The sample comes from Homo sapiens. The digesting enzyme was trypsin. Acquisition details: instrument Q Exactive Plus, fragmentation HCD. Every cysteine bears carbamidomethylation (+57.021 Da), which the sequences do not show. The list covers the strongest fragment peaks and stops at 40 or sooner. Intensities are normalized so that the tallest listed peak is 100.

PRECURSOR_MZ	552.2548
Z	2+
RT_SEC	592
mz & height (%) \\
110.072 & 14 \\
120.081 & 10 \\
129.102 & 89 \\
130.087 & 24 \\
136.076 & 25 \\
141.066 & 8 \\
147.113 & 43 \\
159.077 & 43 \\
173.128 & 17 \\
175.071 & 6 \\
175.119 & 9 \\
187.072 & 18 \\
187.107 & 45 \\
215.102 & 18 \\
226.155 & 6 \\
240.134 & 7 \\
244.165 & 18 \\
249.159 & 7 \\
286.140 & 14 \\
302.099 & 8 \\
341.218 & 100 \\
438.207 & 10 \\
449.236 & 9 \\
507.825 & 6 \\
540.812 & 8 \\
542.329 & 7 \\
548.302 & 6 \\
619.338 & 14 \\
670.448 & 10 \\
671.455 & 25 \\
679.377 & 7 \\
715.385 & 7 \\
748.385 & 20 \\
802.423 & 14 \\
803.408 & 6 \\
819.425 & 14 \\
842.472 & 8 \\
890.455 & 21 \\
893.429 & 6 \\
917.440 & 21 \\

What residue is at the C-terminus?
K (lysine).

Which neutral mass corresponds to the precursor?
1102.495 Da, found by subtracting 1.00728 from the m/z and multiplying the difference by 2.

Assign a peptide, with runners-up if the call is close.
1) DADSCTIPPK (prob. 0.99)

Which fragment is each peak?
341.218 y3; 129.102 y1-18; 147.113 y1; 159.077 a2; 130.087 y1-17; 917.440 y8; 244.165 y2; 187.072 b2; 802.423 y7; 302.099 b3; 715.385 y6; 226.155 y2-18

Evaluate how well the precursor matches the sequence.
theoretical_mz=552.2555; error=-1.3 ppm.

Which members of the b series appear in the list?
b2 and b3.

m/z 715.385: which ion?
m/z 715.385: y6, the last 6 residues (CTIPPK), charge 1+.

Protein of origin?
Unconventional myosin-Va (MYO5A, Q9Y4I1), residues 344 to 353.